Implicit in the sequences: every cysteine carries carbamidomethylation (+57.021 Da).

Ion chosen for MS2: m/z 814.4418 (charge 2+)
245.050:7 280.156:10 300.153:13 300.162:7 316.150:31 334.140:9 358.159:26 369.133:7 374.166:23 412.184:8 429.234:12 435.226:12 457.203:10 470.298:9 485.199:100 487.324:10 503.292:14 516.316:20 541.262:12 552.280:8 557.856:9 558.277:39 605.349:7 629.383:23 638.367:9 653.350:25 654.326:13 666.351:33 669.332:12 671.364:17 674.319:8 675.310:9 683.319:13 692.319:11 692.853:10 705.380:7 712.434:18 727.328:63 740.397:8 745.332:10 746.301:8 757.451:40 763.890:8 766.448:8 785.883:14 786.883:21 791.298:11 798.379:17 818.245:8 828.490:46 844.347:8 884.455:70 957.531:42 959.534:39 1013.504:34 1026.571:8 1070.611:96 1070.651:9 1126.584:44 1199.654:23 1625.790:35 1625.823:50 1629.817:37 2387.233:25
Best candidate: TVDLELEAQIDILR
Confidence: high
Theoretical neutral mass: 1626.8829 Da; Precursor error: -8.5 ppm; Backbone bonds with an ion: 7 of 13; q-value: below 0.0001; Organism: Bos taurus; Residues the ladder does not order: T1-D3, Q9-I10, D11-R14
Assignments: 316.150: b3; 358.159: int. DLE; 429.234: b4; 516.316: y4; 558.277: b5; 653.350: b6-H2O; 671.364: b6; 705.380: y12-H2O^2; 757.451: y6; 828.490: y7; 957.531: y8; 1070.611: y9; 1199.654: y10

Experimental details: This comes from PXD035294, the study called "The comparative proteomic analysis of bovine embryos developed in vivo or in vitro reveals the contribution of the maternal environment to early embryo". Species sampled: Bos taurus. Sample details: material: pool of 4 embryos; time: 8-12 cell stage. The sample was digested using trypsin. The spectra were recorded on timsTOF.